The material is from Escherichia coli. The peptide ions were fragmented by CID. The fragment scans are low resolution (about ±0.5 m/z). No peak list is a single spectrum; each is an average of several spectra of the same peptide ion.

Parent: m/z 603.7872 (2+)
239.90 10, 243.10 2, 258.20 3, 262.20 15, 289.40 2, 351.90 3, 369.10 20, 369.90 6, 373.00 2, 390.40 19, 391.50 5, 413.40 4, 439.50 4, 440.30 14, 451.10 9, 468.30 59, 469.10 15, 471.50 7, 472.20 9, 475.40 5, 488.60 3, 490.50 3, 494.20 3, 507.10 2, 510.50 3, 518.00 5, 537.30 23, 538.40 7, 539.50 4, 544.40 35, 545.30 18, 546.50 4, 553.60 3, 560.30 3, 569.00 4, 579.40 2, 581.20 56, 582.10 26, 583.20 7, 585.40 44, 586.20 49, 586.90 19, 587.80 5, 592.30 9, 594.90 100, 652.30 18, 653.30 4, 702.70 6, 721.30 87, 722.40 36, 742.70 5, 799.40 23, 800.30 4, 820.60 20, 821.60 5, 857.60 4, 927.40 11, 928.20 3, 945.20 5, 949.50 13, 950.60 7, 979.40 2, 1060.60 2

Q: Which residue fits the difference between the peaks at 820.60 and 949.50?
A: The spacing of 128.90 matches glutamate (E), whose residue mass is 129.04.

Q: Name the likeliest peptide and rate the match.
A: EQEVLAM[Oxidation]GADK (secure, 99%)

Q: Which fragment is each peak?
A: precursor-18^2 at 594.90 | y7 at 721.30 | b4-18 at 468.30 | b5-18 at 581.20 | y7 13C at 722.40 | b5-18 13C at 582.10 | b7-18 at 799.40 | y5 at 537.30 | b3-18 at 369.10 | y8 at 820.60 | y4 at 390.40 | b6-18 at 652.30 | y2 at 262.20 | y9 at 949.50 | b9-18 at 927.40 | y9 13C at 950.60 | y5 13C at 538.40 | y8 13C at 821.60 | y9^2 at 475.40 | y4 13C at 391.50 | b2 at 258.20

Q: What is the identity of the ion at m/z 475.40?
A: m/z 475.40 represents y9^2, namely the last 9 residues (EVLAMGADK), charge 2+.

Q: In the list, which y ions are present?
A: y2, y4, y5, y7, y8 and y9.

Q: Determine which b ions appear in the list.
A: b2.